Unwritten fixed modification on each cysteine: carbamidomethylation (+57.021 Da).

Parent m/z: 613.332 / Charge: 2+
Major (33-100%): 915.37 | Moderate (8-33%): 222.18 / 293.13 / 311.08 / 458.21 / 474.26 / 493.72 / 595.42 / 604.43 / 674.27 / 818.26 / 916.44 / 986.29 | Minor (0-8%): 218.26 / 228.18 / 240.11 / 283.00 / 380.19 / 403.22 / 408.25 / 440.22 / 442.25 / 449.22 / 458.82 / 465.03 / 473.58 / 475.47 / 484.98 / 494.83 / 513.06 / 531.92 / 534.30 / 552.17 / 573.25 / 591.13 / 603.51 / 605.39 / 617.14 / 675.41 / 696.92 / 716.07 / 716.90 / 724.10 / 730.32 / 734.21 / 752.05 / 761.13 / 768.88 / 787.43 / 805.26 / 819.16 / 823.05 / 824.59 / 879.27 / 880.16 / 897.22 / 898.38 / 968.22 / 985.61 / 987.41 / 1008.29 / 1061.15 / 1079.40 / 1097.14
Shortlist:
#1 (-17.03)-QKAPGSTVAGQAK (very strong, 99%)
Modifications: cyclisation to pyroglutamate on the N-terminus
Calculated monoisotopic mass: 1224.6463 Da
Intensity explained: 81%
Bonds covered: 10 of 12
Fragment matches:
ion	m/z
b2-H2O	222.18
b2	240.11
a3	283.00
b3-H2O	293.13
b3	311.08
y4	403.22
y10++	458.21
b5	465.03
y5	474.26
y11++	493.72
b6-H2O	534.30
b6	552.17
y6	573.25
precursor-H2O++	604.43
y7	674.27
y7 isotope	675.41
b8-H2O	734.21
y8	761.13
y9	818.26
y9 isotope	819.16
y10-H2O	897.22
y10	915.37
y10 isotope	916.44
y11	986.29
y11 isotope	987.41
b11	1008.29
b12	1079.40

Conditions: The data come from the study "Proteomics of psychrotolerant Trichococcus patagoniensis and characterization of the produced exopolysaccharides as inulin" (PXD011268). Sample from Trichococcus patagoniensis. Recorded for this sample: strain: DSM 18806T; material: cells; treatment: growth at 0 °C; extract: French press lysate, in-gel tryptic digest; fraction: gel slice c. Enzymatic digestion was performed using trypsin. MS/MS on LTQ Orbitrap, fragmentation by CID. The fragment scans are low resolution (about ±0.5 m/z).